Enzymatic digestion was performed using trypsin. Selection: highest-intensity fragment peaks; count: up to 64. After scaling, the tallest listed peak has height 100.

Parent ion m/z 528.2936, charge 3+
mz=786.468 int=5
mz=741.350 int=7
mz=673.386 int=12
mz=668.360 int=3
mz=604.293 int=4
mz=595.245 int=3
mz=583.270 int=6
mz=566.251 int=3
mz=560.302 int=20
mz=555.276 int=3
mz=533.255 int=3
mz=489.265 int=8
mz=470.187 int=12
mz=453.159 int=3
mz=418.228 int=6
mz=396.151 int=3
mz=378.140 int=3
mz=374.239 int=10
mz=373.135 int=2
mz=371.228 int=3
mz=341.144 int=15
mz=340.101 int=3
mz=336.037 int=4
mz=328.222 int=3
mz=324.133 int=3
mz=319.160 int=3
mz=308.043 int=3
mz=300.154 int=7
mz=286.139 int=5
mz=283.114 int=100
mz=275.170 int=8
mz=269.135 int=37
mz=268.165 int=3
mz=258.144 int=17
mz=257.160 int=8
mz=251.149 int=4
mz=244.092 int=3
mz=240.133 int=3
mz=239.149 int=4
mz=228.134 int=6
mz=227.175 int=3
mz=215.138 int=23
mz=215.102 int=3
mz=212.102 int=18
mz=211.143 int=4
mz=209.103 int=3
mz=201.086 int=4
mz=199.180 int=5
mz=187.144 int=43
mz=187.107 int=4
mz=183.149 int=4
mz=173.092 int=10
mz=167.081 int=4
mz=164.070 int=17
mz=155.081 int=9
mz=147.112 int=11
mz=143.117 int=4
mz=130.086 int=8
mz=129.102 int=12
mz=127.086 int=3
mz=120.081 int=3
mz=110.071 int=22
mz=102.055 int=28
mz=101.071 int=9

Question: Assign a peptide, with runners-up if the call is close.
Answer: TILPNEELIADVQK
P(correct): 99%

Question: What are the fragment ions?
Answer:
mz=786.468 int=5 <y7>
mz=741.350 int=7 <none>
mz=673.386 int=12 <y6>
mz=668.360 int=3 <b6>
mz=604.293 int=4 <none>
mz=595.245 int=3 <none>
mz=583.270 int=6 <int(PNEEL)>
mz=566.251 int=3 <none>
mz=560.302 int=20 <y5>
mz=555.276 int=3 <none>
mz=533.255 int=3 <none>
mz=489.265 int=8 <y4>
mz=470.187 int=12 <int(PNEE)>
mz=453.159 int=3 <none>
mz=418.228 int=6 <none>
mz=396.151 int=3 <none>
mz=378.140 int=3 <none>
mz=374.239 int=10 <y3>
mz=373.135 int=2 <int(NEE)>
mz=371.228 int=3 <none>
mz=341.144 int=15 <int(PNE)>
mz=340.101 int=3 <none>
mz=336.037 int=4 <none>
mz=328.222 int=3 <b3>
mz=324.133 int=3 <none>
mz=319.160 int=3 <none>
mz=308.043 int=3 <none>
mz=300.154 int=7 <int(IAD)>
mz=286.139 int=5 <int(ADV)>
mz=283.114 int=100 <none>
mz=275.170 int=8 <y2>
mz=269.135 int=37 <none>
mz=268.165 int=3 <none>
mz=258.144 int=17 <y2-NH3>
mz=257.160 int=8 <y2-H2O>
mz=251.149 int=4 <none>
mz=244.092 int=3 <none>
mz=240.133 int=3 <none>
mz=239.149 int=4 <none>
mz=228.134 int=6 <none>
mz=227.175 int=3 <none>
mz=215.138 int=23 <b2>
mz=215.102 int=3 <none>
mz=212.102 int=18 <none>
mz=211.143 int=4 <none>
mz=209.103 int=3 <none>
mz=201.086 int=4 <none>
mz=199.180 int=5 <none>
mz=187.144 int=43 <a2>
mz=187.107 int=4 <none>
mz=183.149 int=4 <none>
mz=173.092 int=10 <none>
mz=167.081 int=4 <none>
mz=164.070 int=17 <none>
mz=155.081 int=9 <none>
mz=147.112 int=11 <y1>
mz=143.117 int=4 <none>
mz=130.086 int=8 <y1-NH3>
mz=129.102 int=12 <y1-H2O>
mz=127.086 int=3 <none>
mz=120.081 int=3 <none>
mz=110.071 int=22 <none>
mz=102.055 int=28 <immonium E>
mz=101.071 int=9 <immonium Q>

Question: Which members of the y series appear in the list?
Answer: y1, y2, y3, y4, y5, y6 and y7.

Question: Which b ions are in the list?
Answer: b2, b3 and b6.

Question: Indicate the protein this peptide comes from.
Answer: Alpha-1-macroglobulin (A1m, Q63041), residues 543 to 556 (other genes whose proteins hold it: 1).